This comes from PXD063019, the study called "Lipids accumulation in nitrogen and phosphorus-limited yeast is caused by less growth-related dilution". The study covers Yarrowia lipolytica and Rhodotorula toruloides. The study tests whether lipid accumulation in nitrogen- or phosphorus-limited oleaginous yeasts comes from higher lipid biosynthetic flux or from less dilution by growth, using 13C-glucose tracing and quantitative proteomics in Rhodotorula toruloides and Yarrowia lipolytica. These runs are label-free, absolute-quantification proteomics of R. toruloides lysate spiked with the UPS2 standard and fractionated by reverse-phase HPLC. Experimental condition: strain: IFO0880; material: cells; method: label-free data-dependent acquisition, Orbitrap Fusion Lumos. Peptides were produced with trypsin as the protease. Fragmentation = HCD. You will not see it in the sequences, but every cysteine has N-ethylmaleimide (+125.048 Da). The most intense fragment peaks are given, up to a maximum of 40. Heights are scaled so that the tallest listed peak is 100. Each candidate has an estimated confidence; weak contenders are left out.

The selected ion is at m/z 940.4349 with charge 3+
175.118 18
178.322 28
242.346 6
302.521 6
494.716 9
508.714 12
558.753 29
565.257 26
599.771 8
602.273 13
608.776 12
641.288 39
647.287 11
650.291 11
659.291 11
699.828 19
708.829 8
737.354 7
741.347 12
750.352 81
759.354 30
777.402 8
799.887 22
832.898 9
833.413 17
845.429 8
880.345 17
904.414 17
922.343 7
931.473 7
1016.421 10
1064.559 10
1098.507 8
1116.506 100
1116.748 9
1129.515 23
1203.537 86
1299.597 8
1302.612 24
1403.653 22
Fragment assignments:
  1116.51 y11
  1203.54 y12
  750.35 b14-H2O++
  759.35 b14++
  558.75 y11++
  565.26 b10++
  1302.61 y13
  1129.52 b10
  799.89 b15-H2O++
  1403.65 y14
  699.83 b13-H2O++
  904.41 y9
  602.27 y12++
  608.78 b11++
  508.71 b9++
  650.29 b12-H2O++
  659.29 b12++
  647.29 y6
  1016.42 b9
  1299.60 b12-H2O
  1098.51 y11-H2O
  599.77 b11-H2O++
  708.83 b13++
Putative IDs:
  TN[+0.9840]HFGHTGYISTVTVSPDGSLCASGGK (prob. 0.75)
Observed mass: 2818.283 Da